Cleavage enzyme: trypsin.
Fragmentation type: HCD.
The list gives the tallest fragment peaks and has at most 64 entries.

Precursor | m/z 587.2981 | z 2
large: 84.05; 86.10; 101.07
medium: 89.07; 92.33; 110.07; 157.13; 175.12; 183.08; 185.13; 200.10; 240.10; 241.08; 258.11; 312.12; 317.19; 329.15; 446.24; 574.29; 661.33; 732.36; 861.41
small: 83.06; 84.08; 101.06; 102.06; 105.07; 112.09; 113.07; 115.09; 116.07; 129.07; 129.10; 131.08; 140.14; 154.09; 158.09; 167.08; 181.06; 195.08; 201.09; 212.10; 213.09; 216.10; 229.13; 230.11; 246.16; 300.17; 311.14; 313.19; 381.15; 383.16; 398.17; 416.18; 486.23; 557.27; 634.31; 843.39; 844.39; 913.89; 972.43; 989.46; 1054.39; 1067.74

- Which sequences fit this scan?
  LAQEASQEAAR (very high)

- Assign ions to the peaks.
  L/I immonium 86.10, Q immonium 101.07, E-H2O immonium 84.05, a2 157.13, y7 732.36, y6 661.33, y1 175.12, b2 185.13, y8 861.41, internal-AQ 200.10, y3 317.19, internal-QE 258.11, y4 446.24, internal-QE-H2O 240.10, internal-AQE 329.15, internal-EA-H2O 183.08, y5 574.29, y2 246.16, y1-NH3 158.09, internal-SQ 216.10, y9 989.46, b3 313.19, E immonium 102.06, y9-NH3 972.43, R-NH3 immonium 112.09, y2-NH3 229.13, internal-QE-CO 230.11, internal-EA 201.09, y5-NH3 557.27, internal-AQE-H2O 311.14, y3-NH3 300.17, y8-NH3 844.39, y8-H2O 843.39, y9-H2O 2+ 486.23, internal-QEAS 416.18

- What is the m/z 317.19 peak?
  It is y3 at m/z 317.19: the last 3 residues (AAR), charge 1+.